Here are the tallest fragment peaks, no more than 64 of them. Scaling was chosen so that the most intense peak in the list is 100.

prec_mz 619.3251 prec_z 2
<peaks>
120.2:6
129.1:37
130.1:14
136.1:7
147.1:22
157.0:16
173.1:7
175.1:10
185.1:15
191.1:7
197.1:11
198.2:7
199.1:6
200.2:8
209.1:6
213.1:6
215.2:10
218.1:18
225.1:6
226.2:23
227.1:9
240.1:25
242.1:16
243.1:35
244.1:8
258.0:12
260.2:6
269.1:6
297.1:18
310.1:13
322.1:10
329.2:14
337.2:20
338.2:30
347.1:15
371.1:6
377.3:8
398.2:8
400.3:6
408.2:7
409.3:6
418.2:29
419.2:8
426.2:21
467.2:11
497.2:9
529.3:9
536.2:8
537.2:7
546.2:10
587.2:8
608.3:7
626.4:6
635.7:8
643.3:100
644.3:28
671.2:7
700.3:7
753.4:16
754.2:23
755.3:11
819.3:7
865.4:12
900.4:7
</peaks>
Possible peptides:
1) (-17.03)-QLLEQPQAEAK (near certain, 99%)
PTMs: ammonia loss on the N-terminus; Calculated mass: 1236.6350 Da; Error: +0.5 ppm; Intensity explained: 46%; Bond coverage: 9 of 10; From protein: Dystrophin (Dmd, P11530); Protein positions: 3587-3597; Order not shown by the fragments: Q1-L2
Fragment matches:
y6+ 643.3
y1-H2O+ 129.1
b3+ 338.2
y4+ 418.2
y6+ 13C 644.3
y1+ 147.1
y2+ 218.1
y7-H2O+ 753.4
y3+ 347.1
y3-H2O+ 329.2
a3+ 310.1
a2+ 197.1
b4+ 467.2
y6++ 322.1
y5+ 546.2
y2-H2O+ 200.2
y4+ 13C 419.2
y8+ 900.4
y4-H2O+ 400.3
y6-NH3+ 626.4
b2+ 225.1

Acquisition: Taxonomy: Rattus norvegicus. The sample: strain: Sprague Dawley; material: ventral tegmental area tissue; extract: RIPA lysate, SDS-PAGE in-gel trypsin digest. Note that the instrument was Orbitrap Fusion Lumos. Fragment masses are of low resolution, good to about 0.5 m/z.